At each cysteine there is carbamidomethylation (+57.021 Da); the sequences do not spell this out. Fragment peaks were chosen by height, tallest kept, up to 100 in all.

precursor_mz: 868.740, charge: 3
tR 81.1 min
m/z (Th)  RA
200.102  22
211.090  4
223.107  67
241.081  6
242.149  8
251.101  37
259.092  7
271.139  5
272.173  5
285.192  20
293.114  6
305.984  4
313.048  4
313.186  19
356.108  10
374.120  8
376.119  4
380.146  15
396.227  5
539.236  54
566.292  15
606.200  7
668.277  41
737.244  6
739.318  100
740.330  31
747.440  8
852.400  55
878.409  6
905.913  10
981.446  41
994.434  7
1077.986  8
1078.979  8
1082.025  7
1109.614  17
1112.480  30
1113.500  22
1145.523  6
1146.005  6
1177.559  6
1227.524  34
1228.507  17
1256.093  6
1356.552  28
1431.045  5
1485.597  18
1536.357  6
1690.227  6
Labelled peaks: 539.236 y(4), 668.277 y(5), 739.318 y(6), 852.400 y(7), 981.446 y(8), 1112.480 y(9), 1227.524 y(10), 1356.552 y(11), 1485.597 y(12), 251.101 b(2)-17, 241.081 EE-18 internal, 259.092 EE internal, 293.114 YE internal, 356.108 EED-18 internal, 374.120 EED internal, 376.119 EDM internal, 380.146 SYE internal
Candidate: [Acetyl]-QPIFKGRSYEEDMEIAEGCFR, probability 0.90
PTMs: acetylation on the N-terminus | Molecular formula: C113H170N30O37S2 | Theoretical neutral mass: 2603.1785 Da | Share of listed intensity explained: 57% | Bond coverage: 9 of 20 | Protein: RNA helicase aquarius (AQR, O60306) | Protein positions: 979-999 | Order taken from the database: Q1-Y9, G18-R21

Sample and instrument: The sample material stems from Homo sapiens. Sample details: material: cultured cells; fraction: HILIC fraction 10. The data were collected using HCD fragmentation.